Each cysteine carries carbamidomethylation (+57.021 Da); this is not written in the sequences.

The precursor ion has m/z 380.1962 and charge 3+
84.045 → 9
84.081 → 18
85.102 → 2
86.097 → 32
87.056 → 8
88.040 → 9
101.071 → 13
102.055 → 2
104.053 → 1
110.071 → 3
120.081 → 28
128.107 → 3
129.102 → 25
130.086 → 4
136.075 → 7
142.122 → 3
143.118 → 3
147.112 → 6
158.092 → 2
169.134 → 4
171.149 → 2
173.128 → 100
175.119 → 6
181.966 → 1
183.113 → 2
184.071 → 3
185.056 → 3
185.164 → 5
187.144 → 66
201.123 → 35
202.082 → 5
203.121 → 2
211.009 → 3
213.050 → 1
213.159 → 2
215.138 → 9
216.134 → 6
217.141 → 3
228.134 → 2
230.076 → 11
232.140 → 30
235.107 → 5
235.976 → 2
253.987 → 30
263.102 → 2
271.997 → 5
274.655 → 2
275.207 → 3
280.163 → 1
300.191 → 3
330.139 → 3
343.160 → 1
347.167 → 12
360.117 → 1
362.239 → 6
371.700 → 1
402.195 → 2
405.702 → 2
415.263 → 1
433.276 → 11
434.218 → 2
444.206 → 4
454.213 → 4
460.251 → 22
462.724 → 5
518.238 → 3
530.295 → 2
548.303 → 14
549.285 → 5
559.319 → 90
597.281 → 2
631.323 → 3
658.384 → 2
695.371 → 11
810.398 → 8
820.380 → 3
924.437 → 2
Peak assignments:
| m/z | ion |
|---|---|
| 147.112 | y1 |
| 275.207 | y2 |
| 362.239 | y3 |
| 433.276 | y4 |
| 217.141 | y4(2+) |
| 548.303 | y5 |
| 274.655 | y5(2+) |
| 695.371 | y6 |
| 810.398 | y7 |
| 405.702 | y7(2+) |
| 924.437 | y8 |
| 462.724 | y8(2+) |
| 215.138 | b2 |
| 444.206 | b4 |
| 129.102 | y1-H2O |
| 130.086 | y1-NH3 |
| 415.263 | y4-H2O |
| 530.295 | y5-H2O |
| 454.213 | y8-NH3(2+) |
| 187.144 | a2 |
| 343.160 | internal-LND |
| 402.195 | internal-DASK |
| 84.081 | K-NH3 immonium |
| 86.097 | L/I immonium |
| 87.056 | N immonium |
| 88.040 | D immonium |
| 120.081 | F immonium |
Suggested sequence: TLNDFDASKK
Match probability: 99%
PTMs: none
Molecular formula: C49H79N13O18
Monoisotopic mass: 1137.5666 Da
Precursor mass error: +0.1 ppm
Matched intensity: 38%
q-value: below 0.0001
Order taken from the database: T1-L2
Probable second peptide in the scan: TVVIDGR/2 at m/z 380.22, with y1 175.119, b2 201.123, y2 232.140, b3 300.191, y3 347.167, y4 460.251, y5 559.319, y6 658.384

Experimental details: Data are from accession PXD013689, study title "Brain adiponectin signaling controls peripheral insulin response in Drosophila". The sample material stems from Drosophila melanogaster. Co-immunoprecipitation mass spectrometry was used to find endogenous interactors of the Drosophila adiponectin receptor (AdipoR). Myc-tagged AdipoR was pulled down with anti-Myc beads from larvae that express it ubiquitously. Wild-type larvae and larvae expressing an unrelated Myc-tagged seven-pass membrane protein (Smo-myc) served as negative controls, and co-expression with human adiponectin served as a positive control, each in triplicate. Recorded for this sample: material: whole larvae lysate; extract: anti-Myc immunoprecipitation. The proteins were cleaved with trypsin. Mass spectrometer: Q Exactive.